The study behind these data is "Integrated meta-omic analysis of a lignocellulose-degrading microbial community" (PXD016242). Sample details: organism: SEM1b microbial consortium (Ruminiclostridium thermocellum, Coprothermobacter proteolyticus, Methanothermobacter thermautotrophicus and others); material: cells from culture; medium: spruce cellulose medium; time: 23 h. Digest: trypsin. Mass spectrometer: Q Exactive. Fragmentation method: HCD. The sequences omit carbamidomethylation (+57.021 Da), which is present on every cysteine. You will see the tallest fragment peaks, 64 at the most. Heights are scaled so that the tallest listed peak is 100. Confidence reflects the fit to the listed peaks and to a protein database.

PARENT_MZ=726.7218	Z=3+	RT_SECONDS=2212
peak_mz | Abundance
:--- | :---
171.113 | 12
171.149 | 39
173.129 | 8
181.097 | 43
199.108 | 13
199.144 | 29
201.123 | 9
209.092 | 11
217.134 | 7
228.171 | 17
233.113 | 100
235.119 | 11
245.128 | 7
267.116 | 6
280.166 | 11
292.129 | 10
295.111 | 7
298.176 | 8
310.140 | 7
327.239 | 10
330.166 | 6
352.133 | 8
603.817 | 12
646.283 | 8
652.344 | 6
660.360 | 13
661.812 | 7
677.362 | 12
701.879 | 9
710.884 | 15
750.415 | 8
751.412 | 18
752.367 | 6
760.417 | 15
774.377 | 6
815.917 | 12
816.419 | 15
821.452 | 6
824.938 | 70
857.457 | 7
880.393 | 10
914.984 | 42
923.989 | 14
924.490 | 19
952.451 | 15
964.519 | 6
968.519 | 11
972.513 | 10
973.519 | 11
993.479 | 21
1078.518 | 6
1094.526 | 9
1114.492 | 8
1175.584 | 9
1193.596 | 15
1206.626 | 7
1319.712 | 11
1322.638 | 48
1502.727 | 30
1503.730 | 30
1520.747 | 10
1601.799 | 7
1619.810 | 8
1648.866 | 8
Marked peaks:
int. PT-CO 171.11
a2 171.15
int. TV-CO 173.13
int. PT-H2O 181.10
int. PT 199.11
b2 199.14
int. TV 201.12
int. PF-CO 217.13
int. VK 228.17
y2 233.11
int. PH 235.12
int. PF 245.13
int. PTV-H2O 280.17
int. PTV 298.18
b3 327.24
int. TVE 330.17
b11 2+ 603.82
int. PFTDAN 646.28
b12 2+ 660.36
int. PHITVE 677.36
b13-H2O 2+ 701.88
b13 2+ 710.88
b14-H2O 2+ 751.41
b14 2+ 760.42
b15-NH3 2+ 816.42
b15 2+ 824.94
b17-H2O 2+ 914.98
b17 2+ 923.99
b17 2+ isotope 924.49
b18-H2O 2+ 964.52
b9 972.51
b18 2+ 973.52
b11 1206.63
b12 1319.71
b15 1648.87
Likeliest peptide: VVKPFTDANPHITVEPTVVD (0.99)
PTMs: none
Elemental formula: C99H156N24O31
Error: +3.1 ppm
Explained intensity: 65%
Species: Acetivibrio thermocellus
Precursor neutral mass: 2177.144 Da